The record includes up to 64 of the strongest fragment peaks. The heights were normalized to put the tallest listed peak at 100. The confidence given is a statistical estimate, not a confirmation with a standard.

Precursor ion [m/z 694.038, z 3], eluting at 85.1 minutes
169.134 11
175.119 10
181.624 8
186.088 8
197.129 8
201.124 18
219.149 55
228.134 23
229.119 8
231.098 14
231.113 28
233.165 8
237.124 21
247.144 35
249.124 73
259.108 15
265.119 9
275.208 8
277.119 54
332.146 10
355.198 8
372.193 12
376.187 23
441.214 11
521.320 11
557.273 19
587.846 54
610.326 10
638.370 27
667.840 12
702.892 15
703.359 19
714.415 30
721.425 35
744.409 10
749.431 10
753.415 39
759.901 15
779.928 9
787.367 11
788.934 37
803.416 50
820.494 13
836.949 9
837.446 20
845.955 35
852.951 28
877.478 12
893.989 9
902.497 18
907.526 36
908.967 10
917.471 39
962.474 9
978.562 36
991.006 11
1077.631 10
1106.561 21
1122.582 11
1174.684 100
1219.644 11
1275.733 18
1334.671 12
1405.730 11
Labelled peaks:
mz,ion
275.208,y2
721.425,y6
820.494,y7
907.526,y8
978.562,y9
1077.631,y10
1174.684,y11
587.846,y11^2
1275.733,y12
638.370,y12^2
702.892,y13^2
753.415,y14^2
788.934,y15^2
845.955,y16^2
902.497,y17^2
277.119,b2
744.409,y14-H2O^2
779.928,y15-H2O^2
836.949,y16-H2O^2
837.446,y16-NH3^2
893.989,y17-NH3^2
259.108,b2-H2O
372.193,b3-H2O
557.273,b5-H2O
787.367,b7-H2O
249.124,a2
169.134,internal PV-CO
186.088,internal NA
197.129,internal PV
228.134,internal LN
231.098,internal TE
332.146,internal TET
355.198,internal PVAS
Candidates, best first: {"EFLNATETPVASVGEFLKK": "near certain, 99%"}
Modifications: none
Elemental formula: C95H150N22O30
Monoisotopic mass: 2079.0888 Da
Cleavages seen: 13 of 18
Precursor neutral mass: 2079.092 Da
Order taken from the database: E1-F2, G14-L17

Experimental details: The material is from Cricetulus griseus. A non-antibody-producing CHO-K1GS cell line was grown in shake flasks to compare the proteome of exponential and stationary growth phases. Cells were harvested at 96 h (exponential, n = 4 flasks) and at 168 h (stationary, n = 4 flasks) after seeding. The digestion used trypsin. Tandem mass spectra were obtained on Orbitrap Eclipse by means of HCD fragmentation.